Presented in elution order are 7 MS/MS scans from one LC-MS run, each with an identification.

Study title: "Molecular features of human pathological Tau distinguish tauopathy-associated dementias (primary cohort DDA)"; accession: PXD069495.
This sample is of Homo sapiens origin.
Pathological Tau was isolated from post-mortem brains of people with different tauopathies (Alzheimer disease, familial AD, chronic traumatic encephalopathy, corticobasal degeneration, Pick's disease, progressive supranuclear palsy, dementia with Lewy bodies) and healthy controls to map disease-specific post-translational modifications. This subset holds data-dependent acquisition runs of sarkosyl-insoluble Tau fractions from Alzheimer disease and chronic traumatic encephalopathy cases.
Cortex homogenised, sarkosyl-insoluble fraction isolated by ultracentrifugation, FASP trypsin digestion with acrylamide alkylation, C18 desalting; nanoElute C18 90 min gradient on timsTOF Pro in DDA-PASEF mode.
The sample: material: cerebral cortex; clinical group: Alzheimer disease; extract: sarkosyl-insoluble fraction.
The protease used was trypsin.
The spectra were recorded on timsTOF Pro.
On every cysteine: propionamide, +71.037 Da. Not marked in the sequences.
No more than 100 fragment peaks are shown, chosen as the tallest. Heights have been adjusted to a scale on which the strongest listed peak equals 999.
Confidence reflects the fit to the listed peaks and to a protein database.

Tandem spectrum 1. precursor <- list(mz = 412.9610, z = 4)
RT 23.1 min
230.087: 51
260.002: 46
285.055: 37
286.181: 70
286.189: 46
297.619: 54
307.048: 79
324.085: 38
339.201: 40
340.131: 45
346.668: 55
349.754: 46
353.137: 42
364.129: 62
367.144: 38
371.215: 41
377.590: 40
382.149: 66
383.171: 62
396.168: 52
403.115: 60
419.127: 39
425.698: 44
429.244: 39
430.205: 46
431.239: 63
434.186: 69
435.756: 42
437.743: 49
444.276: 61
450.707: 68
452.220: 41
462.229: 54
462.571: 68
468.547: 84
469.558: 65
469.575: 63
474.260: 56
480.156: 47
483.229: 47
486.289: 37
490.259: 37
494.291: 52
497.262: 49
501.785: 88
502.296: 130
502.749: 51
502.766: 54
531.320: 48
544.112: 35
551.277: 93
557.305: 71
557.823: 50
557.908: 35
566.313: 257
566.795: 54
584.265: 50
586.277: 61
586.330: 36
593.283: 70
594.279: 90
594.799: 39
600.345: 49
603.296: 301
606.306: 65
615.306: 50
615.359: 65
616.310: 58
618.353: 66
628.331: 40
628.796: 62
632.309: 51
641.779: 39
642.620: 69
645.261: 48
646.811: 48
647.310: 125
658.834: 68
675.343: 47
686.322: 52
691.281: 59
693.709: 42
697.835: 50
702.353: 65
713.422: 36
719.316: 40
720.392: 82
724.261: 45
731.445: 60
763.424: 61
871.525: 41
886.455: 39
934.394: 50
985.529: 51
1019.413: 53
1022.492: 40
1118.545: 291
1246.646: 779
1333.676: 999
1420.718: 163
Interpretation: IDSSDEDRISEVRK - 99%
Mods: none | Source protein: Synaptojanin-1 (SYNJ1, O43426) | Neutral mass: 1647.815 Da | Order not fixed by the main ion series: I1-D2, E11-K14
Assignments: 286.189 = y2-NH3+, 444.276 = y7++, 501.785 = y8++, 531.320 = y4+, 557.305 = y9-H2O++, 566.313 = y9++, 600.345 = y5-H2O+, 615.306 = y10-NH3++, 618.353 = y5+, 658.834 = y11-NH3++, 702.353 = y12-NH3++, 731.445 = y6+, 1246.646 = y10+, 1333.676 = y11+, 1420.718 = y12+

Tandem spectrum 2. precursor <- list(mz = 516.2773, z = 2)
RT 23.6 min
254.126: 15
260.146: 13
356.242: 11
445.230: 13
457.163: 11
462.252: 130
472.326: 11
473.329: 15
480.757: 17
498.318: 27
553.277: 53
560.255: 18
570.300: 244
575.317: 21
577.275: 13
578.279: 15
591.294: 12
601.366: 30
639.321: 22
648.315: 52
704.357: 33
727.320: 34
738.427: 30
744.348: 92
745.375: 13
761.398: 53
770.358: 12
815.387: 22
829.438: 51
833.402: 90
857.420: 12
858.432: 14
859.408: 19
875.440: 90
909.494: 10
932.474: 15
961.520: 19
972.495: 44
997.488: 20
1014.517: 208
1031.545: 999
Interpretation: RNLADCLR - 99%
Mods: only the fixed ones | Source protein: Proteasome subunit beta type-2 (PSMB2, P49721) | Neutral mass: 1030.540 Da | Order not fixed by the main ion series: none
Assignments: 254.126 = b2-NH3+, 356.242 = a3+, 445.230 = y3-NH3+, 462.252 = y3+, 553.277 = b5-NH3+, 560.255 = y4-NH3+, 570.300 = b5+, 577.275 = y4+, 648.315 = y5+, 727.320 = b6-NH3+, 744.348 = b6+, 761.398 = y6+, 829.438 = a7+, 857.420 = b7+, 875.440 = y7+, 1031.545 = parent+

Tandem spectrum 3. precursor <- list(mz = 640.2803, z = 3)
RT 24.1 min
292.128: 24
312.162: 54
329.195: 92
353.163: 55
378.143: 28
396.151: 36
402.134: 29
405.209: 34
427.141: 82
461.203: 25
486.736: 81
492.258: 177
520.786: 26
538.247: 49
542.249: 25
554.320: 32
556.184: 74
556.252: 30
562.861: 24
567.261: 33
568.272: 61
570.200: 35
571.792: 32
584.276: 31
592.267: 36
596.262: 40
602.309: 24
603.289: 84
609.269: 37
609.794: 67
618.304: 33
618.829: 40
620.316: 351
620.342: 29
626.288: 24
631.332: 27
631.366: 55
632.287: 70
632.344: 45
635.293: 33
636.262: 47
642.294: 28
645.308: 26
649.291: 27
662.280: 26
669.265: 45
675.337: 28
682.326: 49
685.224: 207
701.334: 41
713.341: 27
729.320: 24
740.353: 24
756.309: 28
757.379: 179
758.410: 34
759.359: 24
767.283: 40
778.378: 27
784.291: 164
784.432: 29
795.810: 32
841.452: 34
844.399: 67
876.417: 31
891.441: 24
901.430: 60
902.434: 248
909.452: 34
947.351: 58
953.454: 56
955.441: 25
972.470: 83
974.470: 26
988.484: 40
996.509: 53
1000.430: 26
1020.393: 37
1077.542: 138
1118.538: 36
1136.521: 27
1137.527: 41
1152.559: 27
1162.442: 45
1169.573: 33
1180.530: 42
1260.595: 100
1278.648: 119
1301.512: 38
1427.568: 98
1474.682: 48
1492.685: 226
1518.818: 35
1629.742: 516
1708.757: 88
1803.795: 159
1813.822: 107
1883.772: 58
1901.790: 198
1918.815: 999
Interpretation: DCHEEVYAGSHQYPGR - 99%
Mods: only the fixed ones | Source protein: Golgi resident protein GCP60 (ACBD3, Q9H3P7) | Neutral mass: 1917.819 Da | Order not fixed by the main ion series: P14-R16
Assignments: 292.128 = internal QY, 312.162 = y3-NH3+, 329.195 = y3+, 378.143 = internal HEE-H2O, 396.151 = internal HEE, 427.141 = b3+, 486.736 = y9++, 492.258 = y4+, 556.184 = b4+, 568.272 = y10++, 570.200 = internal CHEE, 603.289 = y5-NH3+, 620.316 = y5+, 682.326 = y12++, 685.224 = b5+, 740.353 = y6-NH3+, 757.379 = y6+, 784.291 = b6+, 795.810 = b13++, 844.399 = y7+, 901.430 = y8+, 947.351 = b7+, 955.441 = y9-NH3+, 972.470 = y9+, 1162.442 = b10+, 1427.568 = b12+, 1474.682 = y13-H2O+, 1492.685 = y13+, 1629.742 = y14+, 1803.795 = y15+, 1918.815 = parent+

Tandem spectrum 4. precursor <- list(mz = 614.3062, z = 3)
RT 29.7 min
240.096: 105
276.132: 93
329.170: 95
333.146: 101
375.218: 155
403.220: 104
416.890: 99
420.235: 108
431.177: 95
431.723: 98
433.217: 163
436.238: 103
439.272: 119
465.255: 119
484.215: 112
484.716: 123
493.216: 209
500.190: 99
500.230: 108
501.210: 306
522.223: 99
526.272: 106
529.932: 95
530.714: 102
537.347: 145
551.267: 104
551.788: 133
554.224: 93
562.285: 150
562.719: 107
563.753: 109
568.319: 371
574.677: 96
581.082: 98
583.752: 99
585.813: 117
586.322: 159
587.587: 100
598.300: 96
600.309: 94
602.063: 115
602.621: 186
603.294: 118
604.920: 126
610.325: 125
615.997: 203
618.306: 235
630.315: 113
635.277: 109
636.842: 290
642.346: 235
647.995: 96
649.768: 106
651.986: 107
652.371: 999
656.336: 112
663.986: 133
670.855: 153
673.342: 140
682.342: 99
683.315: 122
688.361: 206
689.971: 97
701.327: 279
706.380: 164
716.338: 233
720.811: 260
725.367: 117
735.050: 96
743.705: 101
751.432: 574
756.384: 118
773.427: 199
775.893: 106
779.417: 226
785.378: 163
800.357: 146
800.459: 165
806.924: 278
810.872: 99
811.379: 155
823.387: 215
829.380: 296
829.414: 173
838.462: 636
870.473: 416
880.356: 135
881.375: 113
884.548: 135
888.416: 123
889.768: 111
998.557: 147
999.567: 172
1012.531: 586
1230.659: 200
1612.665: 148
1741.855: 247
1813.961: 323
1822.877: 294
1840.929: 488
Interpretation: YEHALSQCSVDVYKK - 99%
Mods: only the fixed ones | Source protein: Dynactin subunit 1 (DCTN1, Q14203) | Neutral mass: 1839.897 Da | Order not fixed by the main ion series: Y1-A4, L5-S6, V12-K15
Assignments: 493.216 = b8-H2O++, 501.210 = b4+, 537.347 = y4+, 562.285 = y9-NH3++, 652.371 = y5+, 670.855 = y11++, 683.315 = b6-H2O+, 701.327 = b6+, 751.432 = y6+, 811.379 = b7-H2O+, 829.380 = b7+, 838.462 = y7+, 1012.531 = y8+

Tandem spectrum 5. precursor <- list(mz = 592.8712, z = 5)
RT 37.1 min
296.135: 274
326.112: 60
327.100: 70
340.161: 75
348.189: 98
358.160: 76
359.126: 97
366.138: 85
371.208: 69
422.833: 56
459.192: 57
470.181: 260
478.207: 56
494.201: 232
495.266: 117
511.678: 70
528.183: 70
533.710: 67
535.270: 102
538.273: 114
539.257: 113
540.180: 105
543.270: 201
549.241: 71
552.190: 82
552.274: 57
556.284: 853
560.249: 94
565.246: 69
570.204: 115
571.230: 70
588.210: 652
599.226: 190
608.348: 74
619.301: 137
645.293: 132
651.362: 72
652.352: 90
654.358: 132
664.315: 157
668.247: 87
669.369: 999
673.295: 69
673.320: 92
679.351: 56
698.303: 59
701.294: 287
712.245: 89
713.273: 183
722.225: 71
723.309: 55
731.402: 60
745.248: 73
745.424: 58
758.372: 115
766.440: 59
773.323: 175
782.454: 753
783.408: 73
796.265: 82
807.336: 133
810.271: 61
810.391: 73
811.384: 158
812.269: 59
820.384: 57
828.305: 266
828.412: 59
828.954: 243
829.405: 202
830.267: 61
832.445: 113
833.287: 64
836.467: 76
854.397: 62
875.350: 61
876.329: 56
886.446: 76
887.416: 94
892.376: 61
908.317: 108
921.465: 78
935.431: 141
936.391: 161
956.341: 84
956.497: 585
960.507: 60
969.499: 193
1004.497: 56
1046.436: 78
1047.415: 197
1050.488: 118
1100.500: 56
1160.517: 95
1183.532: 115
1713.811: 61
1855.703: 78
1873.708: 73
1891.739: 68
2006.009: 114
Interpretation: SHACENDQYGKPGGCSDICLLANSHK - 99%
Mods: only the fixed ones | Source protein: Prolow-density lipoprotein receptor-related protein 1 (LRP1, Q07954) | Neutral mass: 2959.320 Da | Order not fixed by the main ion series: S1-A3, G10-P12, G13-D17, A22-N23, S24-K26
Assignments: 296.135 = b3+, 371.208 = y3+, 470.181 = b4+, 538.273 = y5-H2O+, 539.257 = y5-NH3+, 556.284 = y5+, 571.230 = a5+, 588.210 = internal PGGCSD, 599.226 = b5+, 651.362 = y6-H2O+, 652.352 = y6-NH3+, 669.369 = y6+, 701.294 = b12++, 713.273 = b6+, 782.454 = y7+, 810.271 = b7-H2O+, 820.384 = y15-NH3++, 828.305 = b7+, 921.465 = y17++, 956.341 = b8+, 956.497 = y8+, 1873.708 = b17-H2O+, 1891.739 = b17+

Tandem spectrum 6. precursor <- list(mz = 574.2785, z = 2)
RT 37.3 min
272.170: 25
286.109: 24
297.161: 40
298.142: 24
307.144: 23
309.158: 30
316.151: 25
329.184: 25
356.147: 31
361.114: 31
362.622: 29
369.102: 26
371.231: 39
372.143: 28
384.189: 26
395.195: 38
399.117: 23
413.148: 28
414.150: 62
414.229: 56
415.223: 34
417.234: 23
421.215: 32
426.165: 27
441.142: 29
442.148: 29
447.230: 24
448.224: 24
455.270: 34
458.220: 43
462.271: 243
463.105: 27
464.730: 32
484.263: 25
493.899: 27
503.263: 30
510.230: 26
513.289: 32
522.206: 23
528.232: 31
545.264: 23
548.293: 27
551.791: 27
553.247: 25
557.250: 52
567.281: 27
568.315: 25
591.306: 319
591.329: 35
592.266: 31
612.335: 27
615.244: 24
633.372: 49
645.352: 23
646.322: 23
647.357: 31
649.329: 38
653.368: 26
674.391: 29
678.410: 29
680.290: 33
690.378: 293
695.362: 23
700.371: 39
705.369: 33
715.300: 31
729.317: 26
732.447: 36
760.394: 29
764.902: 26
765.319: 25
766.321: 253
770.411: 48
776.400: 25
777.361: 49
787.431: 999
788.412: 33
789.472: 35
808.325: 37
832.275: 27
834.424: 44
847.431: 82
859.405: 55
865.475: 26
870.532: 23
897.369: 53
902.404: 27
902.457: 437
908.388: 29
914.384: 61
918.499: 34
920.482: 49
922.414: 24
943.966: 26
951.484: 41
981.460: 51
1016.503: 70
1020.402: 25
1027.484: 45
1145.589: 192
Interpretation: MNDPVESSLR - 99%
Mods: none | Source protein: Ankyrin-3 (ANK3, Q12955) | Neutral mass: 1146.542 Da | Order not fixed by the main ion series: S7-R10
Assignments: 298.142 = internal VES-H2O, 316.151 = internal VES, 361.114 = b3+, 441.142 = b4-NH3+, 462.271 = y4+, 591.306 = y5+, 690.378 = y6+, 770.411 = y7-NH3+, 787.431 = y7+, 902.457 = y8+, 1016.503 = y9+

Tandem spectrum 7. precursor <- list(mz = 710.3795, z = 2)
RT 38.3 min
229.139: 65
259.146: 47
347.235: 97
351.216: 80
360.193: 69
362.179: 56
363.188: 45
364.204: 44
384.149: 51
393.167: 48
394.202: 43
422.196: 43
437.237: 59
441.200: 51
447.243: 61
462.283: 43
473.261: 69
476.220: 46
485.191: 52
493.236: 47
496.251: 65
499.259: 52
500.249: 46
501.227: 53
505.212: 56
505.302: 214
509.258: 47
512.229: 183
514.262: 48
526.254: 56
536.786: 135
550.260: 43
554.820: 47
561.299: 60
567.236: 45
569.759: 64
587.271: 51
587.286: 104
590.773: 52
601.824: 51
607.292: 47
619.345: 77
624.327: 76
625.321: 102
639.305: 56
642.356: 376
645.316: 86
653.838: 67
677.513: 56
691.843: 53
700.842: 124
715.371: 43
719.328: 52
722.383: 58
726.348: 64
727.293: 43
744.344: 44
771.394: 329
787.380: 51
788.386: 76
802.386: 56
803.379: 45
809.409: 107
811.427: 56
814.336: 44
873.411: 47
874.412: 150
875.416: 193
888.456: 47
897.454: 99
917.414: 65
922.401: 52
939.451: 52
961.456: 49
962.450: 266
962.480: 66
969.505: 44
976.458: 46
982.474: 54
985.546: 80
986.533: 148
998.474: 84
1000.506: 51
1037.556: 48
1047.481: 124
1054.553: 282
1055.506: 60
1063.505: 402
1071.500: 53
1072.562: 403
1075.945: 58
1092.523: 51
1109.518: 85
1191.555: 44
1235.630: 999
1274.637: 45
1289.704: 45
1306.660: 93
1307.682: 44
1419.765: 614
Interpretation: LAYSTLEHGTSLK - 99%
Mods: none | Source protein: Nuclear receptor coactivator 7 (NCOA7, Q8NI08) | Neutral mass: 1418.744 Da | Order not fixed by the main ion series: T5-L6, G9-T10, S11-K13
Assignments: 347.235 = y3+, 505.302 = y5+, 536.786 = y10++, 625.321 = y6-NH3+, 642.356 = y6+, 645.316 = y12-NH3++, 653.838 = y12++, 771.394 = y7+, 897.454 = b8-H2O+, 985.546 = y9+, 1054.553 = y10-H2O+, 1055.506 = b10-H2O+, 1072.562 = y10+, 1235.630 = y11+, 1306.660 = y12+